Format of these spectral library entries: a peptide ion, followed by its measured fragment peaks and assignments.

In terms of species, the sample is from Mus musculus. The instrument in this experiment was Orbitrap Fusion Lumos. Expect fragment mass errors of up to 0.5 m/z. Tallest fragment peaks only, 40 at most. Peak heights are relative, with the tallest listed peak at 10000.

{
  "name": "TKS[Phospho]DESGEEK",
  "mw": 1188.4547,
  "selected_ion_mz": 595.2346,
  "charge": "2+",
  "mz": [129.1, 130.1, 136.0, 147.1, 212.1, 221.1, 223.1, 230.1, 240.1, 244.2, 258.1, 276.1, 285.0, 286.1, 287.0, 299.1, 324.1, 352.1, 355.1, 356.1, 357.1, 403.0, 419.9, 467.3, 479.4, 497.3, 515.1, 536.6, 537.6, 545.1, 546.5, 549.2, 565.4, 577.4, 678.3, 716.3, 793.3, 844.4, 862.5, 863.4],
  "intensity": [7495, 916, 1722, 1110, 1533, 1243, 847, 2144, 865, 2074, 1383, 1471, 1964, 1060, 1595, 1820, 1118, 865, 3459, 1973, 4287, 940, 802, 5098, 3669, 10000, 1001, 834, 833, 886, 3018, 2008, 3469, 989, 1641, 1741, 1335, 869, 5493, 2898],
  "ann": ["y(1)-H2O", "", "", "y(1)", "b(2)-H2O", "", "", "b(2)", "", "", "y(2)-H2O", "y(2)", "", "", "", "b(3)-H3PO4", "", "", "", "", "", "", "", "", "", "", "", "", "", "", "p-H3PO4^2+", "y(5)", "", "", "y(6)", "", "y(7)", "", "", ""]
}
Match probability: 95%
Also possible: T[Phospho]KSDESGEEK (5%)